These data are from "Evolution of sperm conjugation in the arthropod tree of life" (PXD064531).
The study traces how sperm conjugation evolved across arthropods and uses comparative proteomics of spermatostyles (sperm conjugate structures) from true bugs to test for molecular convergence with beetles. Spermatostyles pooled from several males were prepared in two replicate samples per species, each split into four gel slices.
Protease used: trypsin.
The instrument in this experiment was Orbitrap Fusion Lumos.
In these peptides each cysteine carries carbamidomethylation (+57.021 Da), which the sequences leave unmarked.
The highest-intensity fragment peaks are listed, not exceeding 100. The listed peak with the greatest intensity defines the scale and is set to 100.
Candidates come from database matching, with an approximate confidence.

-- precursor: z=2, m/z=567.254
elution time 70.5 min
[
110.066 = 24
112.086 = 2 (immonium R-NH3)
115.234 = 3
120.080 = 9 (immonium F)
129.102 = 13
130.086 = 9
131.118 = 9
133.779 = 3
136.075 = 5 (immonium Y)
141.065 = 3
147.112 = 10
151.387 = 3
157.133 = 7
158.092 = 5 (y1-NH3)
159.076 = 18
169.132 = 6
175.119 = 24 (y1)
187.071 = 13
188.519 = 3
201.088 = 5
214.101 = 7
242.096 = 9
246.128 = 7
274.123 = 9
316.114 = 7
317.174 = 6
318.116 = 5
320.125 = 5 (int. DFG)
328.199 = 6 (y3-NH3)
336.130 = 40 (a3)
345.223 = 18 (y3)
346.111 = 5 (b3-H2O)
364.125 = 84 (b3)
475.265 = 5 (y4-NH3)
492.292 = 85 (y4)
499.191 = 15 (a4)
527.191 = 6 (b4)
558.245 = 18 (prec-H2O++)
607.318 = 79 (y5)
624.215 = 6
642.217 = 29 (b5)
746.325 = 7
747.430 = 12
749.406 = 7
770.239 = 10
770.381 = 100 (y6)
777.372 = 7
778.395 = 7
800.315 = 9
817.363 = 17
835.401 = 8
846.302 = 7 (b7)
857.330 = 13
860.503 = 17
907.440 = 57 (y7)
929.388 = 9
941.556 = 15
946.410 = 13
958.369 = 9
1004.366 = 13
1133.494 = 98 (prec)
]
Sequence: (pyro)-QDHYDFGLR (prob. 99%)
Modified residues: cyclisation to pyroglutamate on the N-terminus
Molecular formula: C51H68N14O16
Calculated monoisotopic mass: 1132.4938 Da
Cleavages seen: 7 of 8
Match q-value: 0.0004
Order not fixed by the main ion series: Q1-D2